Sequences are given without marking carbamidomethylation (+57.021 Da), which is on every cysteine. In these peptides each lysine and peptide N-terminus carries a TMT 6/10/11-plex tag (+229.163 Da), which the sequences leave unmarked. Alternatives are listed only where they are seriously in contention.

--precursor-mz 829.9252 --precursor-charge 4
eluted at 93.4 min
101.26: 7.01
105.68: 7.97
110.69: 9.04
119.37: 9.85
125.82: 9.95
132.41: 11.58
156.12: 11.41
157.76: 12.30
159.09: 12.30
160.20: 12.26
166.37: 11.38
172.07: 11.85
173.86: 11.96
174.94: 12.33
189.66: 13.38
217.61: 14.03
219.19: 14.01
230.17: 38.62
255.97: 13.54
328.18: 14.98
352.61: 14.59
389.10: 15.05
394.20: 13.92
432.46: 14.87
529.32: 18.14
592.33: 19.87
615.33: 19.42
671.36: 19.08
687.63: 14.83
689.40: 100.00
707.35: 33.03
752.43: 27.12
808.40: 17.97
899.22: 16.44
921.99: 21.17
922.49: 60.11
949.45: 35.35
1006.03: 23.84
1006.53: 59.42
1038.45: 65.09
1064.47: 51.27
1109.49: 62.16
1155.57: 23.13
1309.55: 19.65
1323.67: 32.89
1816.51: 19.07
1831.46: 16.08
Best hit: FSQDTDDAPVPAPAGDQKDVDPSEK
Posterior probability: 90%
Molecular formula: C135[13C]12H229N32[15N]3O51 | Calculated monoisotopic mass: 3315.6715 Da | Bond coverage: 9 of 24 | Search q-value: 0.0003 | Stretches of unproven order: F1-Q3, P9-V10, P11-A12, P13-D16, Q17-D21, P22-K25
Peak annotations: 230.17 is intact tag, 394.20 is y_5-NH3^2+, 592.33 is b_3, 615.33 is y_13^3+, 671.36 is y_15^3+, 689.40 is y_4, 707.35 is b_4, 752.43 is y_9^2+, 808.40 is b_5, 922.49 is y_13^2+, 1006.53 is y_15^2+, 1038.45 is b_7, 1109.49 is b_8

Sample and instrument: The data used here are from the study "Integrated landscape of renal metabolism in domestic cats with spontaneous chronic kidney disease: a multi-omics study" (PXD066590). Source species: Felis catus. Conditions of this sample: material: kidney cortex. Peptides were generated by digestion with trypsin. Instrument for these spectra: Orbitrap Fusion Lumos.